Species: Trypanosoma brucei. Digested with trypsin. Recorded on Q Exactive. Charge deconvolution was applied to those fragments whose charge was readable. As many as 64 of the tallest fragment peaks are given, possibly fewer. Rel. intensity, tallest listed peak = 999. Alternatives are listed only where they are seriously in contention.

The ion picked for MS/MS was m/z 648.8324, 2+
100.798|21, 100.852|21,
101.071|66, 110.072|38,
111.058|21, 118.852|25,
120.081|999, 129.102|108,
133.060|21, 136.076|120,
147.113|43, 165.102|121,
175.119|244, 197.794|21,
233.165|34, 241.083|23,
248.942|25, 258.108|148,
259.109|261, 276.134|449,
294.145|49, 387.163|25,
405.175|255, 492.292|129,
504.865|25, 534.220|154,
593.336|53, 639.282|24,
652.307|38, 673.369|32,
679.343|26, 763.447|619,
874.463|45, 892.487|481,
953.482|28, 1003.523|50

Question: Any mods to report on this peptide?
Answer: Yes, the following: acetylation on the N-terminus.

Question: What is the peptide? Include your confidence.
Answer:
  [+42.0106]-SFQEIGTGFIR - 99%

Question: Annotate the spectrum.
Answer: 175.12 y1 | 492.29 y4 | 593.34 y5 | 763.45 y7 | 892.49 y8 | 405.18 b3 | 534.22 b4 | 1003.52 y9-NH3 | 259.11 b2-H2O | 387.16 b3-H2O | 258.11 int. QE | 276.13 int. FQ | 101.07 immonium Q | 120.08 immonium F

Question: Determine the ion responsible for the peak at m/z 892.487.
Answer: For m/z 892.487, the assignment is y8: the last 8 residues (EIGTGFIR), charge 1+.

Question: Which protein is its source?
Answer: Nuclear transport factor 2 (Tb08.29H22.480, Q57W07), residues 2 to 12.